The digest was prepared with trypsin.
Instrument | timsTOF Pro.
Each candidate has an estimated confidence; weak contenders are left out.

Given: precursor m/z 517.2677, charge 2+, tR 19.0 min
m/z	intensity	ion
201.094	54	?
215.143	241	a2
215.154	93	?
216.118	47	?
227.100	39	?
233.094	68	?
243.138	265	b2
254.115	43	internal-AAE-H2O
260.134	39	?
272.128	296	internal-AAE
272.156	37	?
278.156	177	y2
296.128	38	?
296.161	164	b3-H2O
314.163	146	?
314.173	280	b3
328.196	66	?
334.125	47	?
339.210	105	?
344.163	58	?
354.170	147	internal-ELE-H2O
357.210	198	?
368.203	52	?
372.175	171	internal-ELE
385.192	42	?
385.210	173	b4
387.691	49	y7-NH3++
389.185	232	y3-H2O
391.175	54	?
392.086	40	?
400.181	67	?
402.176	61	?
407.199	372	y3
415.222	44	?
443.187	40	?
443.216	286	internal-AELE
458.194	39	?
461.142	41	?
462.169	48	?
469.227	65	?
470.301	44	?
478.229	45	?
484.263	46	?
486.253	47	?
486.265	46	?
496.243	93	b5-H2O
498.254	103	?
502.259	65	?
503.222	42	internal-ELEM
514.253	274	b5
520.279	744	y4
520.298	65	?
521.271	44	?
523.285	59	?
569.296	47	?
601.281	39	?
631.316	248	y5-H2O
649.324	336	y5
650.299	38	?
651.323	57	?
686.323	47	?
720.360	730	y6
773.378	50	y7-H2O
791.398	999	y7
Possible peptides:
1) ELAAELEMK - secure, 99%
PTMs: none
Theoretical neutral mass: 1032.5161 Da
Explained intensity: 73%
Neutral mass: 1032.521 Da
Stretches of unproven order: E1-L2, M8-K9